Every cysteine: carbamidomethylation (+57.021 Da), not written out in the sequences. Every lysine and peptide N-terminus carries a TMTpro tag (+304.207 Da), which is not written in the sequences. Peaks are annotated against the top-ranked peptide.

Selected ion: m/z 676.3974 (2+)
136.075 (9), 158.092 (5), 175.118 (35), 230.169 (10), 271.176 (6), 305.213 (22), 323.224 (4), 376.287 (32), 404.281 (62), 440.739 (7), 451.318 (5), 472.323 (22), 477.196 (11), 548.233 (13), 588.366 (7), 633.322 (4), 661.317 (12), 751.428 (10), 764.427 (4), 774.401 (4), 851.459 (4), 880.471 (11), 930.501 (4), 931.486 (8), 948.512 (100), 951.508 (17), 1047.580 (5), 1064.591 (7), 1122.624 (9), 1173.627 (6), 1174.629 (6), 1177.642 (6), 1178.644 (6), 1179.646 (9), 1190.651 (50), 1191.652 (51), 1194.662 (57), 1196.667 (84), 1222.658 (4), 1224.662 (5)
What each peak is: y1 (175.118) | y4 (472.323) | y6 (764.427) | y7 (851.459) | y8 (948.512) | b1 (404.281) | b3 (588.366) | b4 (751.428) | b5 (880.471) | b6 (951.508) | b7 (1064.591) | y1-NH3 (158.092) | y2-NH3 (271.176) | y8-H2O (930.501) | y8-NH3 (931.486) | a1 (376.287) | internal PSYQ[+0.9840] (477.196) | internal PSYQ[+0.9840]A (548.233) | internal PSYQ[+0.9840]AL (661.317) | imm Y (136.075) | tag ion (305.213)
First choice: VPSYQ[+0.9840]ALLR
Estimated probability: 0.99
Close rivals: none in contention
Elemental formula: C56[13C]7H103N13[15N]2O17 | Backbone bonds with an ion: 8 of 8 | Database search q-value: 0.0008 | Protein: Collagen alpha-1(VI) chain (COL6A1, P12109) | Protein's organism: Homo sapiens | Precursor neutral mass: 1350.780 Da | Stretches of unproven order: none

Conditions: The sample derives from Homo sapiens. Digestion of the proteins employed trypsin. Mass spectrometer Orbitrap Exploris 480, fragmentation HCD.